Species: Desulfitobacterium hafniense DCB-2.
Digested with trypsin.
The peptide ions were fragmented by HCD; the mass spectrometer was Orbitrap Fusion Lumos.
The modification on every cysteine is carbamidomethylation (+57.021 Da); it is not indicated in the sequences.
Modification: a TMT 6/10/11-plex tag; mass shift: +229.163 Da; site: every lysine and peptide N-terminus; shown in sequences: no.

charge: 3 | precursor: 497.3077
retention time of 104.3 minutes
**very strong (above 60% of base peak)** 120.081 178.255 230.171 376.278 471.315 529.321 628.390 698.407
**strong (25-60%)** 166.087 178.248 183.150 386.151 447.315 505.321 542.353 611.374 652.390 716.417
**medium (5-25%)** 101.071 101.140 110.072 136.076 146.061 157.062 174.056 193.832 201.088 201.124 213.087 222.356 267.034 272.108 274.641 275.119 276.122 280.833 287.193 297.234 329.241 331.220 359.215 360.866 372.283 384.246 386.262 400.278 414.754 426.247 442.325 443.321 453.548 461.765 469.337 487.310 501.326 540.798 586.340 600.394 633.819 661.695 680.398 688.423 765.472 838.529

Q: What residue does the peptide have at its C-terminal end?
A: Lysine, i.e. K.

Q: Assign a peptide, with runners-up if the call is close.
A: EIGVPLFEK 99%

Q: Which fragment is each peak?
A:
120.08  immonium F
230.17  tag ion
331.22  a1
359.22  b1
376.28  y1
487.31  y2-H2O
501.33  a3
505.32  y2
529.32  b3
600.39  a4
628.39  b4
652.39  y3
765.47  y4
838.53  b6